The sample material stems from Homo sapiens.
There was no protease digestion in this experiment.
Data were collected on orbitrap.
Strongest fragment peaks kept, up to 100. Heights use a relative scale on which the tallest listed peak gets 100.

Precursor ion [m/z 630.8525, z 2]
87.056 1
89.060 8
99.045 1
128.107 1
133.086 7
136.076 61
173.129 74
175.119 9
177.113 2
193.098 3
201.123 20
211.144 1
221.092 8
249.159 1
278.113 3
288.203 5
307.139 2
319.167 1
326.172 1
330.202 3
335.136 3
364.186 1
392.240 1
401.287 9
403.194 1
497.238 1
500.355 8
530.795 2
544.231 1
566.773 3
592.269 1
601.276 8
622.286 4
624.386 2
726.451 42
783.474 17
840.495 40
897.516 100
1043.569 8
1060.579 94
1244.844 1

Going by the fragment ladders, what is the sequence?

A precursor at m/z 630.8525 with charge 2+ means a neutral mass of 1259.690 Da.

y series read C-terminus first; origin at water plus a proton (19.018):
y1 175.119: +156.101 = R
y2 288.203: +113.084 = L/I
y3 401.287: +113.084 = L/I
y4 500.355: +99.068 = V
y6 726.451: +226.096 = a mass that would fit E + P
y7 783.474: +57.023 = G
y8 840.495: +57.021 = G
y9 897.516: +57.021 = G
y10 1060.579: +163.063 = Y
Between the last y ion and the whole peptide (MH+): 200.12 = a mass that would fit L/I + S, or T + V

With a proton (1.007) as the starting point, the b ladder from the N-terminus reads:
b2 201.123: +200.116 = a mass that would fit L/I + S, or T + V
b3 364.186: +163.063 = Y

What the steps support is [200.116 Da]YGGG[226.096 Da]VLLR; they leave the rest open. Any L could be I.

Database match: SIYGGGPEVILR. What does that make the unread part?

The gap of 200.116 is SI, calculated 200.116.
The gap of 226.096 is PE, calculated 226.095.
Peptide mass: 1259.687 Da (calculated).

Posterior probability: 99%
Assigned peaks: 136.076 (imm(Y)), 173.129 (a2), 175.119 (y1), 193.098 (int. YG-CO), 201.123 (b2), 221.092 (int. YG), 278.113 (int. YGG), 288.203 (y2), 326.172 (int. PEV), 335.136 (int. YGGG), 364.186 (b3), 392.240 (y7 2+), 401.287 (y3), 403.194 (b4-H2O), 500.355 (y4), 530.795 (y10 2+), 726.451 (y6), 783.474 (y7), 840.495 (y8), 897.516 (y9), 1060.579 (y10)